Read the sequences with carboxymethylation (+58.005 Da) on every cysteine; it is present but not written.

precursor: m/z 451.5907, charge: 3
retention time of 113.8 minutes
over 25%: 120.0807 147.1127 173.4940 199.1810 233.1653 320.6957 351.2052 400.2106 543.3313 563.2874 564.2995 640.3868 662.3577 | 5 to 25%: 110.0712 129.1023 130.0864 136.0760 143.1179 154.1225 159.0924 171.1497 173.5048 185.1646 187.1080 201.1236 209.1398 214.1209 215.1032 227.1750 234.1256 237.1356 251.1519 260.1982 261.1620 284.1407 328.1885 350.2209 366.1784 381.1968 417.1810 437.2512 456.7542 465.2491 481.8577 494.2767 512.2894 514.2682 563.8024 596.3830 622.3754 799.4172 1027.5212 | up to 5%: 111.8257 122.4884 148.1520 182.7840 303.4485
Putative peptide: LLVDIHVPDGFK - 99%
Molecular formula: C64H101N15O17
Mass error: +0.2 ppm
Intensity explained: 53%
Bond coverage: 8 of 11
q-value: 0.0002
Protein: Nik-related protein kinase (NRK, Q7Z2Y5)
Position in protein: 865-876
Taxon: Homo sapiens
Precursor neutral mass: 1351.750 Da
Order not shown by the fragments: P8-D9, G10-F11
What each peak is: 110.0712 (imm(H)), 120.0807 (imm(F)), 129.1023 (y1-18), 130.0864 (y1-17), 147.1127 (y1), 187.1080 (int. VD-28), 199.1810 (a2), 209.1398 (int. HV-28), 215.1032 (int. VD), 227.1750 (b2), 237.1356 (int. HV), 251.1519 (int. IH), 328.1885 (int. LVD), 350.2209 (int. IHV), 351.2052 (y3), 366.1784 (int. DIH), 400.2106 (y7(2+)), 417.1810 (int. PDGF), 456.7542 (y8(2+)), 465.2491 (int. VDIH), 514.2682 (y9(2+)), 563.2874 (y5), 563.8024 (y10(2+)), 662.3577 (y6), 799.4172 (y7), 1027.5212 (y9)

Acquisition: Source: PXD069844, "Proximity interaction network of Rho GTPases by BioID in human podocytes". The sample comes from Homo sapiens. The sample: material: immortalized podocytes, streptavidin pulldown; treatment: BioID bait Rac1; genotype: wild type. Digestion: trypsin. The instrument was Orbitrap Fusion.